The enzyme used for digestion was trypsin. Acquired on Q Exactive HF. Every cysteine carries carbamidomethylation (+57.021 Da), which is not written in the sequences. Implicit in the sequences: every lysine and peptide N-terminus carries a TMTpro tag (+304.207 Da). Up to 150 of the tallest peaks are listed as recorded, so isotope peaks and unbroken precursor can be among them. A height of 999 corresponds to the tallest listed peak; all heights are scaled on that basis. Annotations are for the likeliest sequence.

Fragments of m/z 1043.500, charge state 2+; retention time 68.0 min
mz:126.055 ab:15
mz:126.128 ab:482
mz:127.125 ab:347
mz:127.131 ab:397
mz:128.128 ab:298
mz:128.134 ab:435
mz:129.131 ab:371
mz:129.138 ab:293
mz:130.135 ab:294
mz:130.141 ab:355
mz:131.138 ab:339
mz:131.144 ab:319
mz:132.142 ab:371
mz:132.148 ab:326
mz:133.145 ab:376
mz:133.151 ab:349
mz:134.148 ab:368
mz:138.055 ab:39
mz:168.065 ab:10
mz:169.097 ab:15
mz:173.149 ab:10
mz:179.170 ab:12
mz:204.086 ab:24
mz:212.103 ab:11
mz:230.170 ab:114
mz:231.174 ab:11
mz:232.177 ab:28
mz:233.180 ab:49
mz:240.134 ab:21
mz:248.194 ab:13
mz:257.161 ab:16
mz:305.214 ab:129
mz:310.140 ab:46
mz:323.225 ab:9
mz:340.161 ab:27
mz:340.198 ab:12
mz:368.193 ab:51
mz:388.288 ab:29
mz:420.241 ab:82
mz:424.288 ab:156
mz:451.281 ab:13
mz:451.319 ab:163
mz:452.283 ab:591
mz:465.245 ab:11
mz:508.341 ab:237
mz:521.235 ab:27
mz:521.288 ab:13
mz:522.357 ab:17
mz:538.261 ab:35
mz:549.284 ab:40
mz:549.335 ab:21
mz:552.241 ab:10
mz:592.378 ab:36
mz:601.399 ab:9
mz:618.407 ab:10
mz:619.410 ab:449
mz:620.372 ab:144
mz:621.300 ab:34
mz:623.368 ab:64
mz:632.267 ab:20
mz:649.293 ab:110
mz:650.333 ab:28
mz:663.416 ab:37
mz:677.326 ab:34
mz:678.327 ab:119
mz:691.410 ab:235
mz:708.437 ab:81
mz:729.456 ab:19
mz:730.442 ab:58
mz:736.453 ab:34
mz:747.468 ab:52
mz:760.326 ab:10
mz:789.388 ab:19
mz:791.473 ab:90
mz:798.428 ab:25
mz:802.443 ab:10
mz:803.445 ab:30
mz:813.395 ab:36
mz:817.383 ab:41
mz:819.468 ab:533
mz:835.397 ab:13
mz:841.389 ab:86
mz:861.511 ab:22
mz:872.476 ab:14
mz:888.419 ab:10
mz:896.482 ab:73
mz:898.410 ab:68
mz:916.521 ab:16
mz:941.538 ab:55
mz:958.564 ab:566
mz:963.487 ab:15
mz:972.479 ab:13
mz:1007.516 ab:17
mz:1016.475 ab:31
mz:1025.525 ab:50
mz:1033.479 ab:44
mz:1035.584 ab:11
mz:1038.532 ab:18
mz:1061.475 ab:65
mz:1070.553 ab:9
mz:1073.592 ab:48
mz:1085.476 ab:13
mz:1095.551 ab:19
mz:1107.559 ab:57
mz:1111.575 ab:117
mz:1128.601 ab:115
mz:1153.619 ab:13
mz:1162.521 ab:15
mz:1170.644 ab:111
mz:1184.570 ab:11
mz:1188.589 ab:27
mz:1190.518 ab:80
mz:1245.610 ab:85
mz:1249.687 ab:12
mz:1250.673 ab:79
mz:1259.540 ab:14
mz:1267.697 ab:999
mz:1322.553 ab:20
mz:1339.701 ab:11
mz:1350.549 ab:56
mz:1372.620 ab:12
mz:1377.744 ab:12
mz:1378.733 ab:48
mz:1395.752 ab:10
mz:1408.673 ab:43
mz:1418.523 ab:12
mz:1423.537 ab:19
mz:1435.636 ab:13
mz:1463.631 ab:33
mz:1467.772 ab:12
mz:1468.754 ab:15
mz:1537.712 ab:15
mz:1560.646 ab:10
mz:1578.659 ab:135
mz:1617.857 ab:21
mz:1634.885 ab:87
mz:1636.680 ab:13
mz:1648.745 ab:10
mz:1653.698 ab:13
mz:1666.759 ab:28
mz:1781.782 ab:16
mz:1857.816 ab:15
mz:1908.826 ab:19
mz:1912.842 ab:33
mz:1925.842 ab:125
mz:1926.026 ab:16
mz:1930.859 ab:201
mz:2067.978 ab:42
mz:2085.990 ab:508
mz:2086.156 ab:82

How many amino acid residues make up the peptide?
Length: 12 residues.

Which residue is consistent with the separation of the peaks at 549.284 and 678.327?
With a residue mass of 129.043, glutamate (E) matches the gap of 129.043.

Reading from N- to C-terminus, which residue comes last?
It is lysine (K).

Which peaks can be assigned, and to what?
- y1 +K, 451.319
- y2 +G, 508.341
- y3 +D, 623.368
- y4 +L, 736.453
- y5 +C, 896.482
- y6 +E, 1025.525
- y7 +Y, 1188.589
- y8 +G, 1245.610
- y9 +Y, 1408.673
- y10 +E, 1537.712
- y11 +E, 1666.759
- b1 +D, 420.241
- b2 +E, 549.284
- b3 +E, 678.327
- b4 +Y, 841.389
- b5 +G, 898.410
- b6 +Y, 1061.475
- b7 +E, 1190.518
- b8 +C, 1350.549
- b9 +L, 1463.631
- b10 +D, 1578.659
- y6-H2O, 1007.516
- y11-H2O, 1648.745
- b10-H2O, 1560.646
- a2, 521.288
- a3, 650.333
- a4, 813.395
- a6, 1033.479
- a7, 1162.521
- a8, 1322.553
- a9, 1435.636
- precursor, 2085.990
- intact tag, 305.214
- tag reporter, 126.128
- tag reporter, 127.125
- tag reporter, 127.131
- tag reporter, 128.128
- tag reporter, 128.134
- tag reporter, 129.131
- tag reporter, 129.138
- tag reporter, 130.135
- tag reporter, 130.141
- tag reporter, 131.138
- tag reporter, 131.144
- tag reporter, 132.142
- tag reporter, 132.148
- tag reporter, 133.145
- tag reporter, 133.151
- tag reporter, 134.148

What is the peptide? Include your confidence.
* DEEYGYECLDGK | high

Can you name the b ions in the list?
b1, b2, b3, b4, b5, b6, b7, b8, b9 and b10.

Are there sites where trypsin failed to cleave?
Zero missed sites.

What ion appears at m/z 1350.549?
It is b8 at m/z 1350.549: the first 8 residues (DEEYGYEC), charge 1+.